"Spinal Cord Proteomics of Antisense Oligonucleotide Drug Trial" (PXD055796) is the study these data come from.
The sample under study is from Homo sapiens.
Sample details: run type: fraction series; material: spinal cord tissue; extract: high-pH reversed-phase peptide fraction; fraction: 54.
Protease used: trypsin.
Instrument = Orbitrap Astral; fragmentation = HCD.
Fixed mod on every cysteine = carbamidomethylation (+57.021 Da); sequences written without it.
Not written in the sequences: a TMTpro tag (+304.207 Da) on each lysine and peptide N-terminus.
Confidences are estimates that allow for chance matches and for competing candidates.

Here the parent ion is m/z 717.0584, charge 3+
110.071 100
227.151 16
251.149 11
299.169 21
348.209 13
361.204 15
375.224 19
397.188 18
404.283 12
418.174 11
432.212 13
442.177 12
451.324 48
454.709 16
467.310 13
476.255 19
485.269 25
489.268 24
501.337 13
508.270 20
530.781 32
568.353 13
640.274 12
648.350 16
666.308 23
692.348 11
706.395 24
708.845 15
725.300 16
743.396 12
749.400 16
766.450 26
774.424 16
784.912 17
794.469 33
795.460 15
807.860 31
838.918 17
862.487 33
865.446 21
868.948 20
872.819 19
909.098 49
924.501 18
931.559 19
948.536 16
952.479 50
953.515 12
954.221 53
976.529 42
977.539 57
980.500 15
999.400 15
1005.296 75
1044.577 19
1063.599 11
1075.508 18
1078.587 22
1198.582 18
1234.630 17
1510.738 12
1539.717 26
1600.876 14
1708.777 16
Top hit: VEN[+0.9840]TLNIHEDLDK - very high
Modifications: deamidation on N3
Molecular formula: C81[13C]14H155N19[15N]4O32
Calculated monoisotopic mass: 2148.1560 Da
Explained intensity: 24%
From protein: Nuclear receptor coactivator 7 (NCOA7, Q8NI08)
Measured neutral mass: 2148.153 Da
Interpreted peaks:
* 110.071 = Imm-H
* 404.283 = b1
* 451.324 = y1
* 530.781 = y6++
* 648.350 = b3
* 749.400 = b4
* 794.469 = y4
* 862.487 = b5
* 948.536 = a6
* 976.529 = b6